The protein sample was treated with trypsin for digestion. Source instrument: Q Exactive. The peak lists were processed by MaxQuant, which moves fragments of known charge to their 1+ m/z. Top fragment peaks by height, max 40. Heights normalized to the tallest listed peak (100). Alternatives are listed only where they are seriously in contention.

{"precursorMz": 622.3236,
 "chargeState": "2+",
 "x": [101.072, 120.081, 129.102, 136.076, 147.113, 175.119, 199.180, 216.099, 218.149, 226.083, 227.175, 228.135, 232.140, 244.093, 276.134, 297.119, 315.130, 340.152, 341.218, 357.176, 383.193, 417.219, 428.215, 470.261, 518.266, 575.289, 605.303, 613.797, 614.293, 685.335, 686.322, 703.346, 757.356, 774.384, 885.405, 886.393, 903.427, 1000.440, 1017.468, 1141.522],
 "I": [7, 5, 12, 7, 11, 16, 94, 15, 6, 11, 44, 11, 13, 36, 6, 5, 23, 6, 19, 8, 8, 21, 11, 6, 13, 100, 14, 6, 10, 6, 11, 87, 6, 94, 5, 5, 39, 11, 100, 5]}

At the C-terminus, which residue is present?
Arginine (R)

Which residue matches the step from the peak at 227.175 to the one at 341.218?
They sit 114.043 apart, and that matches asparagine (N) (residue mass 114.043).

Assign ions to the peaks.
y1 = 175.119 | y2 = 232.140 | y4 = 417.219 | y5 = 518.266 | y6 = 575.289 | y7 = 703.346 | y8 = 774.384 | y9 = 903.427 | y10 = 1017.468 | b2 = 227.175 | b3 = 341.218 | b4 = 470.261 | y7-H2O = 685.335 | y7-NH3 = 686.322 | y8-NH3 = 757.356 | y9-NH3 = 886.393 | y10-NH3 = 1000.440 | a2 = 199.180 | internal GTG = 216.099 | internal NE-H2O = 226.083 | internal LN = 228.135 | internal NE = 244.093 | internal NEA-H2O = 297.119 | internal NEA = 315.130 | internal LNE = 357.176 | internal LNEA = 428.215 | immonium Q = 101.072

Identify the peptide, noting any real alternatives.
LLNEAQGTGQGR - 99%

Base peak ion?
That's y10 at m/z 1017.468, in other words the last 10 residues (NEAQGTGQGR), charge 1+.